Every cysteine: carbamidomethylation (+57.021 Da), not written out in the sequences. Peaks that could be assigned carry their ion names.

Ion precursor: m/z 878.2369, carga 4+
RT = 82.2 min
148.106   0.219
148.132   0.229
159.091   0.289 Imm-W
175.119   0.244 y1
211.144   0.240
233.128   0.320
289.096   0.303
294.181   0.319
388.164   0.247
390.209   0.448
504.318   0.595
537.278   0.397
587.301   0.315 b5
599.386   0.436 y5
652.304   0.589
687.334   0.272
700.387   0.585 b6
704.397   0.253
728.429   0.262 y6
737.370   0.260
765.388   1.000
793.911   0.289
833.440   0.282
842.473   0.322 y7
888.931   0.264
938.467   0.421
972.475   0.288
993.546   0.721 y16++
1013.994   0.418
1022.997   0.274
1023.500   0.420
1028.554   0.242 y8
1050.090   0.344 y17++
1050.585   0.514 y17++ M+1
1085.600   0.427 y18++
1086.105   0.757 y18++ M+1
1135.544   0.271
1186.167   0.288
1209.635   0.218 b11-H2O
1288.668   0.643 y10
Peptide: LSEKELPLTESLALTIDRVIPYWNETILPR (90%)
Mods: none
Molecular formula: C161H261N39O48
Share of listed intensity explained: 42%
Bonds covered: 11 of 29
From protein: 2,3-bisphosphoglycerate-dependent phosphoglycerate mutase (gpmA, P62709)
Position in protein: 143-172
Protein's organism: Escherichia coli
Measured neutral mass: 3508.918 Da
Residues the ladder does not order: L1-E5, P7-L12, T15-I20, P21-Y22, T26-P29

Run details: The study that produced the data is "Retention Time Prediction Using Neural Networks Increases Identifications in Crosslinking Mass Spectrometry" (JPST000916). The sample is from Escherichia coli. The sample: material: Fanconi anaemia monoubiquitin ligase complex; extract: SCX fractionation; fraction: SCX 16. The proteins had been digested by trypsin. MS used: Q Exactive.